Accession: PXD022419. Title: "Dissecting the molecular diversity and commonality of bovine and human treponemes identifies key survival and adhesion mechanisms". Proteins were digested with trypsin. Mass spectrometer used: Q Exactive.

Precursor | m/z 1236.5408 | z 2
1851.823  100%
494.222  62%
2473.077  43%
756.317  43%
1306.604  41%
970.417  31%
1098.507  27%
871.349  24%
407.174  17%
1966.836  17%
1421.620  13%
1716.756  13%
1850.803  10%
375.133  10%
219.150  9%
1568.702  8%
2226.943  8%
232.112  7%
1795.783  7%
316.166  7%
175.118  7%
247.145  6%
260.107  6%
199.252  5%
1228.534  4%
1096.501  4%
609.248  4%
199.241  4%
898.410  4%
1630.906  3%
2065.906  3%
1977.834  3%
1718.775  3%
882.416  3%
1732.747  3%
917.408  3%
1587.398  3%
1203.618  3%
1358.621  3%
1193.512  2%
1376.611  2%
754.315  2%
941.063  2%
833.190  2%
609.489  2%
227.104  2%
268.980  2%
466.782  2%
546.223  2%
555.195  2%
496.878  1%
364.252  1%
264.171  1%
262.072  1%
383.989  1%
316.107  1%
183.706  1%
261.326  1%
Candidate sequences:
* FVC[+57.0215]VDGPEFDAHKVDFDGMMR, 0.99
Elemental formula: C108H158N28O33S3
Calculated monoisotopic mass: 2471.0708 Da
Precursor error: -1.5 ppm
Share of listed intensity explained: 75%
Protein match: Sulfide dehydrogenase subunit beta (sudB, A0A0B7GTU7)
Observed mass: 2471.067 Da
Marked peaks: y1 at 175.118; a2 at 219.150; internal PE at 227.104; internal VC[+57.0215]-CO at 232.112; b2 at 247.145; internal VC[+57.0215] at 260.107; internal C[+57.0215]VD at 375.133; b3 at 407.174; y4 at 494.222; y5 at 609.248; y6 at 756.317; y7 at 871.349; y16-H2O^2+ at 917.408; y8 at 970.417; y9 at 1098.507; y11 at 1306.604; y12 at 1421.620; y13 at 1568.702; b15 at 1716.756; y16 at 1851.823; y17 at 1966.836; y18 at 2065.906